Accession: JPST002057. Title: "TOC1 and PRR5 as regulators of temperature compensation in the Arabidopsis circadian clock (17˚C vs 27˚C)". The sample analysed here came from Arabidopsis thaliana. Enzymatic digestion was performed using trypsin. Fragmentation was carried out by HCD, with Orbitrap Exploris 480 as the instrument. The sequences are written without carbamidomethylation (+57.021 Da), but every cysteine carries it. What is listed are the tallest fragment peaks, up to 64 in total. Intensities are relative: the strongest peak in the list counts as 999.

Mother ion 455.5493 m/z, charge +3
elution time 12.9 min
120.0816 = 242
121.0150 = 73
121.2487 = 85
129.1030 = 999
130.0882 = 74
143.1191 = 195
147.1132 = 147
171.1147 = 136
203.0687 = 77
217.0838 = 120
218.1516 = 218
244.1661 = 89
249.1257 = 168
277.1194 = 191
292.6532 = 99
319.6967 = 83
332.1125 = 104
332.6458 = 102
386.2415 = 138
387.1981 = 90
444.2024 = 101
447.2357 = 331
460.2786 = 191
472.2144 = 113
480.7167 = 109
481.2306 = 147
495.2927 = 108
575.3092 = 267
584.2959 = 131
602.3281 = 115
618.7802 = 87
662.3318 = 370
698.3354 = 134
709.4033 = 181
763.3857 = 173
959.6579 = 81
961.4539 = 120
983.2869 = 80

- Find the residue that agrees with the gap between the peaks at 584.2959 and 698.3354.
  A gap of 114.0395 fits asparagine (N), residue mass 114.0429.

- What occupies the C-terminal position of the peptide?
  Arginine, i.e. R.

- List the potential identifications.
  KFEFDNHGNTR, probability 0.99

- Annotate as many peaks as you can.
  y4: 447.2357
y5: 584.2959
y5++: 292.6532
y6: 698.3354
y8++: 480.7167
y10++: 618.7802
y8-NH3++: 472.2144
b3-H2O: 387.1981
imm. F: 120.0816